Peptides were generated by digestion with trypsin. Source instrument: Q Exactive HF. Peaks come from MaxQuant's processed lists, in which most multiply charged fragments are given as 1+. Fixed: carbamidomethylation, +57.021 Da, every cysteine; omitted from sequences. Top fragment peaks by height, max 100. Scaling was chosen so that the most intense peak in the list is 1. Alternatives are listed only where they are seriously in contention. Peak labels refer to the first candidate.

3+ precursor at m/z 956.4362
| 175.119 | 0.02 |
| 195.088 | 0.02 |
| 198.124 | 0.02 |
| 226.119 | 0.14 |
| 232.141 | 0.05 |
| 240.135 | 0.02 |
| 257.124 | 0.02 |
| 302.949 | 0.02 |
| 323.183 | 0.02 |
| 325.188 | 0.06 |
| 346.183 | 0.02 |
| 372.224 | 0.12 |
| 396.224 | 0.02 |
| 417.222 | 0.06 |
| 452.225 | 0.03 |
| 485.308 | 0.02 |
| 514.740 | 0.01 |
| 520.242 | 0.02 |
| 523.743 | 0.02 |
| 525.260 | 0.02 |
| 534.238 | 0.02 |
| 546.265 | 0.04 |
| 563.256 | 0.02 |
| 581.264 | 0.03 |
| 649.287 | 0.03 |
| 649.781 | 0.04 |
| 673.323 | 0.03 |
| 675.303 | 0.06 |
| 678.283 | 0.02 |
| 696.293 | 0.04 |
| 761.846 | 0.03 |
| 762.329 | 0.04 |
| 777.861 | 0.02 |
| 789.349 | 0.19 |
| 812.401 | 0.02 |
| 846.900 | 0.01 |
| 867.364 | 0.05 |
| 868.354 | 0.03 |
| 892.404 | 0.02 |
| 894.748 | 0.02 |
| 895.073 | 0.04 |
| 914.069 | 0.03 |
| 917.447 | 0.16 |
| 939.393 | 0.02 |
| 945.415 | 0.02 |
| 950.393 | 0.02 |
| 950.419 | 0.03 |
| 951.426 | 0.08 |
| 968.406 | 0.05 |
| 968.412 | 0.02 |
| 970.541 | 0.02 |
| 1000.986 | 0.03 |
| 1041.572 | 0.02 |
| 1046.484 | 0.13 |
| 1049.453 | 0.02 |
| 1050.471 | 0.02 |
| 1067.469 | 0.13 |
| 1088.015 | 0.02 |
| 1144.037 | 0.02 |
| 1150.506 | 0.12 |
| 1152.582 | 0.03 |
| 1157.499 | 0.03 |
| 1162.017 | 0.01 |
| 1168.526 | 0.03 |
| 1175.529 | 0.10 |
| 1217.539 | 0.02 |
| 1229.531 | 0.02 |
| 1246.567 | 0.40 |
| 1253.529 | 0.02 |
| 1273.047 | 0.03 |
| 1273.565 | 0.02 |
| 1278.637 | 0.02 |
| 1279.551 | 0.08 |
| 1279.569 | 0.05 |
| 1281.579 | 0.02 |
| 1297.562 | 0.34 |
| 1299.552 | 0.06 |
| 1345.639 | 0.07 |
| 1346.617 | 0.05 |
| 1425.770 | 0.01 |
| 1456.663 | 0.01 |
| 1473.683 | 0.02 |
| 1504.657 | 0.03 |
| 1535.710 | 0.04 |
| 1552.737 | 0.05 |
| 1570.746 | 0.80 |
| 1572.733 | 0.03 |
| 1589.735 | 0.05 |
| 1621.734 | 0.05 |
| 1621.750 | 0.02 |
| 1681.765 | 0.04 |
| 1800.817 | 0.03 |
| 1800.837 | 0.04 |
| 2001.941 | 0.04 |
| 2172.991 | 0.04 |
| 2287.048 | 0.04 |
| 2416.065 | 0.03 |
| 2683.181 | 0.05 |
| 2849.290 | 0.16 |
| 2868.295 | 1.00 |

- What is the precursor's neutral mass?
  2866.287 Da. Working: subtract the proton mass 1.00728 from the m/z, then multiply by 3.

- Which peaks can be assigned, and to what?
  175.119 y1 +R | 232.141 y2 +G | 346.183 y3 +N | 417.222 y4 +A | 546.265 y5 +E | 675.303 y6 +E | 789.349 y7 +N | 917.447 y8 +K | 1046.484 y9 +E | 523.743 y9^2 | 1175.529 y10 +E | 1246.567 y11 +A | 1345.639 y12 +V | 673.323 y12^2 | 1473.683 y13 +Q | 1570.746 y14 +P | 1800.837 y16 +TE | 1000.986 y18^2 +TV | 2172.991 y20 +GD | 2287.048 y21 +N | 1144.037 y21^2 | 2416.065 y22 +E | 1273.047 y23^2 +E | 323.183 b3 +KGH | 452.225 b4 +E | 581.264 b5 +E | 867.364 b8 +NGD | 968.406 b9 +T | 1067.469 b10 +V | 534.238 b10^2 | 1168.526 b11 +T | 1297.562 b12 +E | 649.287 b12^2 | 761.846 b14^2 +PQ | 1621.750 b15 +V | 846.900 b16^2 +A | 514.740 y9-18^2 | 1157.499 y10-18 | 1229.531 y11-17 | 1456.663 y13-17 | 1552.737 y14-18 | 1681.765 y15-18 | 892.404 y16-17^2 | 563.256 b5-18 | 678.283 b6-17 | 950.393 b9-18 | 1049.453 b10-18 | 1150.506 b11-18 | 1279.551 b12-18 | 1504.657 b14-18 | 1088.015 b20-18^2 | 1217.539 b22-17^2 | 950.419 prec-18^3 | 195.088 internal-GH | 198.124 internal-PQ-28 | 226.119 internal-PQ | 325.188 internal-PQV | 396.224 internal-PQVA

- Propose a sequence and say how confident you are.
  KGHEENGDTVTEPQVAEEKNEEANGR (prob. 0.99)

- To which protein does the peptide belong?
  ATP-binding cassette sub-family F member 2 (A0A8C2LNA2), residues 25 to 50 (other genes whose proteins hold it: 2).

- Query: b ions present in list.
  b3, b4, b5, b8, b9, b10, b11, b12, b14, b15 and b16.

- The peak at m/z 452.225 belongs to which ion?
  m/z 452.225 is identified as b4, representing the first 4 residues (KGHE), charge 1+.